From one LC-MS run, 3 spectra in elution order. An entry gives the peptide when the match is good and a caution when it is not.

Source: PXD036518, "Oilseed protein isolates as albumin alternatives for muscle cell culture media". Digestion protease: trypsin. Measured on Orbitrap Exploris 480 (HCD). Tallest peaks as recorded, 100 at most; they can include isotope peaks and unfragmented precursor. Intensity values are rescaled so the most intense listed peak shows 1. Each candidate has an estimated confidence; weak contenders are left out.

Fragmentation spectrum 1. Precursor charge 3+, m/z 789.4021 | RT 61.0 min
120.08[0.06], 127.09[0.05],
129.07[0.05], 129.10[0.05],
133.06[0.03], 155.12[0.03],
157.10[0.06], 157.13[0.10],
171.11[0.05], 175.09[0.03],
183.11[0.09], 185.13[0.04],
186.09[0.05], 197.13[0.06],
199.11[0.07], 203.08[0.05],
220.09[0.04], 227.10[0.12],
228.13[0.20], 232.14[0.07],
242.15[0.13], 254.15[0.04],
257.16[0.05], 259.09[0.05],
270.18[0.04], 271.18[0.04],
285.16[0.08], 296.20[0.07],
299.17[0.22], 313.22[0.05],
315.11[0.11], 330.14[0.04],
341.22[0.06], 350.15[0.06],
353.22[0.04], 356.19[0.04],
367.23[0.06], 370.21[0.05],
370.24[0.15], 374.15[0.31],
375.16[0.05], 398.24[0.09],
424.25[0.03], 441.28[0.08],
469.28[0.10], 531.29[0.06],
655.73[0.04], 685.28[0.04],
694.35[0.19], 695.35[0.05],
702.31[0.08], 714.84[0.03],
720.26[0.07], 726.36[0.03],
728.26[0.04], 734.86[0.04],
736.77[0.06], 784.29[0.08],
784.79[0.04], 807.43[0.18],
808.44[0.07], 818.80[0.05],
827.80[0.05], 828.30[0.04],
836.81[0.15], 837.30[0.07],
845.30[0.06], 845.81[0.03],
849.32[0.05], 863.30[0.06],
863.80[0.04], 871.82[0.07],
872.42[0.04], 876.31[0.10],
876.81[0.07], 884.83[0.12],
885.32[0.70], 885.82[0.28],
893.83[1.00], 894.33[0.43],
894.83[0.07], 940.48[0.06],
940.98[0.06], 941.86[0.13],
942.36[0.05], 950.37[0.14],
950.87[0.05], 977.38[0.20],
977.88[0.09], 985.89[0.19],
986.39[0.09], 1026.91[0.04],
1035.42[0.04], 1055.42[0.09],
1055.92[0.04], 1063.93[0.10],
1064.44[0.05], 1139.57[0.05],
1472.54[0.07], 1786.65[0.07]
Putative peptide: TNDRPSIGNLAGANSLLNALPEE (70%)
Interpreted peaks:
- y3, 374.15
- b11, 1139.57
- b15²⁺, 734.86
- b19²⁺, 940.48
- y2-H2O, 259.09
- b15-NH3²⁺, 726.36
- y3 isotope, 375.16
- b19²⁺ isotope, 940.98

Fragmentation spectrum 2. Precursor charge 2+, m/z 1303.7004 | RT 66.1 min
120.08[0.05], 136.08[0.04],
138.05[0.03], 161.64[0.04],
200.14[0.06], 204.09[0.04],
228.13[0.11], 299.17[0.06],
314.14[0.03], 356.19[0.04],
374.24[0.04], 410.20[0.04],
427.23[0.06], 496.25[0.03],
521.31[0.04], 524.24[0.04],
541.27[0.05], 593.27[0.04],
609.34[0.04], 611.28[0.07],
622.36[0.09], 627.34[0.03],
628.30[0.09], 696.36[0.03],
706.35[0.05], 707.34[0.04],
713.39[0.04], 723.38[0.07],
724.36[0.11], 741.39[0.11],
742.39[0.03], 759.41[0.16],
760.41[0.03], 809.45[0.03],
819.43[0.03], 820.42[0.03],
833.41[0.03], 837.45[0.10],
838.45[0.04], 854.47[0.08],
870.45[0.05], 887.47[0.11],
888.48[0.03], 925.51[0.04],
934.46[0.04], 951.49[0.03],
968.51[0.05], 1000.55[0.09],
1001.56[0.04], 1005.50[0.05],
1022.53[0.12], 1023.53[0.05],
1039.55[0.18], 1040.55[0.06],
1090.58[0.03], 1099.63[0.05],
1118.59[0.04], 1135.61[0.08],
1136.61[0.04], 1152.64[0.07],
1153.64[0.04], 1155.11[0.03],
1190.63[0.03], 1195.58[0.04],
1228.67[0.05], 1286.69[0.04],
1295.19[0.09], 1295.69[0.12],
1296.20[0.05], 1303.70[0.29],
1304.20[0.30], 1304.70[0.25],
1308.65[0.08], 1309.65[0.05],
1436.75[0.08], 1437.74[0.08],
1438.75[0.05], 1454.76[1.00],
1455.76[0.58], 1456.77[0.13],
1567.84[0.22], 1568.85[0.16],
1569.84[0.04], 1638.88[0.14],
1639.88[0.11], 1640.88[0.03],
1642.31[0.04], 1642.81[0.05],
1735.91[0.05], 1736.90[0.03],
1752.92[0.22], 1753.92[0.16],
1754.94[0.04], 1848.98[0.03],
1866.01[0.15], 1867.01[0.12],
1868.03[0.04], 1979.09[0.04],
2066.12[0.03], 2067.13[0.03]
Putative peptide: NLAGANSLLNALPEEVIQHTFNLK (99%)
Interpreted peaks:
- y3, 374.24
- y4, 521.31
- y5, 622.36
- y6, 759.41
- y7, 887.47
- y8, 1000.55
- y9, 1099.63
- y10, 1228.67
- y12, 1454.76
- y13, 1567.84
- y14, 1638.88
- y15, 1752.92
- y16, 1866.01
- y17, 1979.09
- y18, 2066.12
- y19²⁺, 1090.58
- b2, 228.13
- b3, 299.17
- b4, 356.19
- b5, 427.23
- b6, 541.27
- b7, 628.30
- b8, 741.39
- b9, 854.47
- b10, 968.51
- b11, 1039.55
- b12, 1152.64
- y7-NH3, 870.45
- y12-H2O, 1436.75
- y12-NH3, 1437.74
- y15-NH3, 1735.91
- y16-NH3, 1848.98
- b5-NH3, 410.20
- b6-NH3, 524.24
- b7-NH3, 611.28
- b8-H2O, 723.38
- b8-NH3, 724.36
- b9-NH3, 837.45
- b10-NH3, 951.49
- b11-NH3, 1022.53
- b12-NH3, 1135.61
- a2, 200.14
- a8, 713.39
- precursor-NH3²⁺, 1295.19
- precursor²⁺, 1303.70
- int. AGAN, 314.14
- F immonium, 120.08
- b8 isotope, 742.39
- y6 isotope, 760.41
- b9-NH3 isotope, 838.45
- y8 isotope, 1001.56
- b11-NH3 isotope, 1023.53
- b11 isotope, 1040.55
- b12-NH3 isotope, 1136.61
- b12 isotope, 1153.64
- precursor-NH3²⁺ isotope, 1295.69
- precursor-NH3²⁺ 2nd isotope, 1296.20
- precursor²⁺ isotope, 1304.20
- precursor²⁺ 2nd isotope, 1304.70
- y12-NH3 isotope, 1438.75
- y12 isotope, 1455.76
- y12 2nd isotope, 1456.77
- y13 isotope, 1568.85
- y13 2nd isotope, 1569.84
- y14 isotope, 1639.88
- y14 2nd isotope, 1640.88
- y15-NH3 isotope, 1736.90
- y15 isotope, 1753.92
- y15 2nd isotope, 1754.94
- y16 isotope, 1867.01
- y16 2nd isotope, 1868.03
- y18 isotope, 2067.13

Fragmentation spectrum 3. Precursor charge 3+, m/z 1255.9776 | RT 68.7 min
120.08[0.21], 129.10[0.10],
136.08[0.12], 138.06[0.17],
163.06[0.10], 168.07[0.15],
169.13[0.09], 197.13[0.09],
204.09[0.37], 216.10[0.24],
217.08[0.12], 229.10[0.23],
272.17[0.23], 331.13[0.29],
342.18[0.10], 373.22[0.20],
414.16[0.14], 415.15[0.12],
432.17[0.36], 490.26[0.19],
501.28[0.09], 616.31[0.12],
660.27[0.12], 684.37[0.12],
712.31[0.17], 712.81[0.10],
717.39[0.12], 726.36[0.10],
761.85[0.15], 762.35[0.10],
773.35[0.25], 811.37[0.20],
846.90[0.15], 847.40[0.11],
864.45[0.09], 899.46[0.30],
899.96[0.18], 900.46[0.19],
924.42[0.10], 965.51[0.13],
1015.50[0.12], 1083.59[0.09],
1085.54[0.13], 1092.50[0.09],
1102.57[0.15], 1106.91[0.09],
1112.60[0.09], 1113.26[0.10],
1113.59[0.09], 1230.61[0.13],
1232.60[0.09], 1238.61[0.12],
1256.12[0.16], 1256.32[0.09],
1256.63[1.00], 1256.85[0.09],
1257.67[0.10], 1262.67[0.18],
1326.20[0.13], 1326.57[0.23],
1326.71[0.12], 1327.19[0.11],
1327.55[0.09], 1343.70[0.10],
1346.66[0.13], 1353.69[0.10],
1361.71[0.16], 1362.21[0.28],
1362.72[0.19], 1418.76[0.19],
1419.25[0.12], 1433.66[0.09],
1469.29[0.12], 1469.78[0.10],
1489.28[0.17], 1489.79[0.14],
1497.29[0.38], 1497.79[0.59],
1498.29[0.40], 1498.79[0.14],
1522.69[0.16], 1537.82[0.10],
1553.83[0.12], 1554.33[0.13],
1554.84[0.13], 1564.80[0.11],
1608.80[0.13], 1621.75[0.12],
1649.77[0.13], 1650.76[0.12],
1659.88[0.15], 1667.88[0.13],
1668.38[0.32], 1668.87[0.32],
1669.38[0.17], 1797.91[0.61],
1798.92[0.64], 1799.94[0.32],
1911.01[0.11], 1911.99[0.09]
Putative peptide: TNDTPMIGTLAGANSLLNALPEEVIQHTFNLKSQQ (99%)
Interpreted peaks:
- y4, 490.26
- y6, 717.39
- y7, 864.45
- y8, 965.51
- y9, 1102.57
- y10, 1230.61
- y11, 1343.70
- y15, 1797.91
- y15²⁺, 899.46
- y16, 1911.01
- y24²⁺, 1326.20
- y25²⁺, 1361.71
- y28²⁺, 1497.29
- y29²⁺, 1553.83
- y31²⁺, 1667.88
- b2, 216.10
- b3, 331.13
- b4, 432.17
- b6, 660.27
- b7, 773.35
- y9-NH3, 1085.54
- b4-H2O, 414.16
- b4-NH3, 415.15
- int. DT, 217.08
- int. PM, 229.10
- int. PMI, 342.18
- F immonium, 120.08
- y15²⁺ isotope, 899.96
- y15²⁺ 2nd isotope, 900.46
- y25²⁺ isotope, 1362.21
- y28²⁺ isotope, 1497.79
- y28²⁺ 2nd isotope, 1498.29
- y28²⁺ 3rd isotope, 1498.79
- y29²⁺ isotope, 1554.33
- y29²⁺ 2nd isotope, 1554.84
- y31²⁺ isotope, 1668.38
- y31²⁺ 2nd isotope, 1668.87
- y31²⁺ 3rd isotope, 1669.38
- y15 isotope, 1798.92
- y15 2nd isotope, 1799.94